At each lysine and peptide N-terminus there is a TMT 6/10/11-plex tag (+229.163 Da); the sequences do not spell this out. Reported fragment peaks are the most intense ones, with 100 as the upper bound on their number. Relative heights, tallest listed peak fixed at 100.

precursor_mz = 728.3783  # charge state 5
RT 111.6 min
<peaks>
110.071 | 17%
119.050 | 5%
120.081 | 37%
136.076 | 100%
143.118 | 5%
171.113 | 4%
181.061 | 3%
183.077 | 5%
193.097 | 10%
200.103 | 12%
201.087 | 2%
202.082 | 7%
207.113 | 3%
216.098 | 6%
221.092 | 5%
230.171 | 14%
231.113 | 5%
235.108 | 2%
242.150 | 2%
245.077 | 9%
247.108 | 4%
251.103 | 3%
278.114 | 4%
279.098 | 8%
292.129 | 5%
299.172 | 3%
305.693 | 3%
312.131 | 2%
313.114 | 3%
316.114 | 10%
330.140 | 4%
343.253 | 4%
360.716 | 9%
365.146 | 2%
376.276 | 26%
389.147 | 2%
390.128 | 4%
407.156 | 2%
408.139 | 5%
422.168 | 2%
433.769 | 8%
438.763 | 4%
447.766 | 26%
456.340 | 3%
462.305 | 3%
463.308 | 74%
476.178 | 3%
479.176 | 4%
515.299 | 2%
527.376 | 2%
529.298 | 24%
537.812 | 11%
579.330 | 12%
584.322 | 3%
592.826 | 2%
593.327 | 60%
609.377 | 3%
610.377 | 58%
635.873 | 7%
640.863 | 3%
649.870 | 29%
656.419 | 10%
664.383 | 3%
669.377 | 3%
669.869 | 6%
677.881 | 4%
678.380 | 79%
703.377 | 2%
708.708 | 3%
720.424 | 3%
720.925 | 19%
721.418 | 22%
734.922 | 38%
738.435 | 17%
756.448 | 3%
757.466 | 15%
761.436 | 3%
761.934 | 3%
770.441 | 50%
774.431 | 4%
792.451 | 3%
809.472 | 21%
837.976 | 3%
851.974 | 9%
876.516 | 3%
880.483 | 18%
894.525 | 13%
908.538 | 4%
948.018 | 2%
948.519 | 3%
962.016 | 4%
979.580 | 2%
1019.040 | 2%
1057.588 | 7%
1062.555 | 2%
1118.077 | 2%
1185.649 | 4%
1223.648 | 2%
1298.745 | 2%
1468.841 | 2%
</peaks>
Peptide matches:
1) LLAETHYQLGLAYGYNSQYDEAVAQFSK, probability 99%
Chemical formula: C161[13C]8H251N37[15N]2O50 | Precursor mass error: +1.2 ppm | Intensity explained: 87% | Bond coverage: 25 of 27 | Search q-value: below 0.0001 | From protein: Nuclear autoantigenic sperm protein (NASP, P49321) | Observed mass: 3636.855 Da | Residues the ladder does not order: Q18-Y19, D20-E21
Annotated peaks: 110.071 imm. H, 120.081 imm. F, 136.076 imm. Y, 143.118 internal LG-CO, 171.113 internal LG, 183.077 internal AE-H2O, 193.097 internal YG-CO, 200.103 internal AQ, 201.087 internal AE, 202.082 internal NS, 207.113 internal AY-CO, 216.098 internal SQ, 221.092 internal YG, 230.171 intact tag, 235.108 internal AY, 242.150 internal QL, 245.077 internal DE, 251.103 internal YD-CO, 278.114 internal YN, 279.098 internal YD, 292.129 internal YQ, 299.172 internal QLG, 305.693 y3²⁺, 312.131 internal NSQ-H2O, 316.114 internal DEA, 330.140 internal NSQ, 343.253 b1, 360.716 y4-H2O²⁺, 365.146 internal YNS, 376.276 y1, 390.128 internal YDE-H2O, 407.156 internal QYD, 408.139 internal YDE, 422.168 internal GYNS, 438.763 b6-H2O²⁺, 447.766 b6²⁺, 456.340 b2, 463.308 y2, 479.176 internal YDEA, 527.376 b3, 529.298 b7²⁺, 584.322 b8-H2O²⁺, 593.327 b8²⁺, 610.377 y3, 640.863 b9-H2O²⁺, 649.870 b9²⁺, 656.419 b4, 669.377 b10-H2O²⁺, 669.869 b10-NH3²⁺, 678.380 b10²⁺, 720.424 y4-H2O, 734.922 b11²⁺, 738.435 y4, 757.466 b5, 761.436 b12-H2O²⁺, 761.934 b12-NH3²⁺, 770.441 b12²⁺, 792.451 y5-NH3, 809.472 y5, 851.974 b13²⁺, 876.516 b6-H2O, 880.483 b14²⁺, 894.525 b6, 908.538 y6, 962.016 b15²⁺, 979.580 y7, 1019.040 b16²⁺, 1057.588 b7, 1062.555 b17²⁺, 1118.077 b18-NH3²⁺, 1185.649 b8, 1223.648 y9, 1468.841 b11

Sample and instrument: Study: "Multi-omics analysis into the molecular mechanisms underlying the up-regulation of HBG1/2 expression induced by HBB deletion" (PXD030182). The sample analysed here came from Homo sapiens. Recorded for this sample: strain: HUDEP2; material: cells; mixed conditions: wild type and HBB knockout. Proteins were subjected to digestion with trypsin. The instrument was LTQ Orbitrap, and the fragmentation method was HCD.